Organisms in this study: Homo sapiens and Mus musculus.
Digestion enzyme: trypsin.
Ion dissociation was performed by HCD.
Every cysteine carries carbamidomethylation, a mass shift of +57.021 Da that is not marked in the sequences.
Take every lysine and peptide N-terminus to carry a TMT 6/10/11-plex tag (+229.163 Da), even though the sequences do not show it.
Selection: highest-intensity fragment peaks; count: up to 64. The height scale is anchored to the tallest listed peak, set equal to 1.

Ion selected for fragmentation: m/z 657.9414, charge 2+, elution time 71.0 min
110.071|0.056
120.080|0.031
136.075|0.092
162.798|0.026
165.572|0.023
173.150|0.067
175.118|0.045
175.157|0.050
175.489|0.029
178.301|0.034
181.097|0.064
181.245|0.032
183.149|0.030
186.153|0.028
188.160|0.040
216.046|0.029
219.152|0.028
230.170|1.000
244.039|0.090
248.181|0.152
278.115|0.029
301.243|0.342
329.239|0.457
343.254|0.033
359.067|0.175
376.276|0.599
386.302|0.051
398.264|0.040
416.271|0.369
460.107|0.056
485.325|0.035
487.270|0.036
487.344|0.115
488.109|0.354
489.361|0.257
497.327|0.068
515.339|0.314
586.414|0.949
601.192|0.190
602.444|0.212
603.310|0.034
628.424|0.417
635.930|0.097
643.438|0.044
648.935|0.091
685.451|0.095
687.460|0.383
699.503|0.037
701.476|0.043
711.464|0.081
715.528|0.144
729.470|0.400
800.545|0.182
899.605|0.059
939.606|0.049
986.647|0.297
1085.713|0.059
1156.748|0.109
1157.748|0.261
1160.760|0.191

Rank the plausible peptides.
VSVLTPLK (0.99)

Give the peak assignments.
- intact tag, 230.170
- a1, 301.243
- b1, 329.239
- y1, 376.276
- b2-H2O, 398.264
- b2, 416.271
- a3, 487.344
- y2, 489.361
- b3-H2O, 497.327
- b3, 515.339
- y3, 586.414
- b4, 628.424
- p-H2O 2+, 648.935
- y4, 687.460
- a5, 701.476
- b5-H2O, 711.464
- b5, 729.470
- y5, 800.545
- b7, 939.606
- y7, 986.647

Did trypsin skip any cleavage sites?
No site was missed.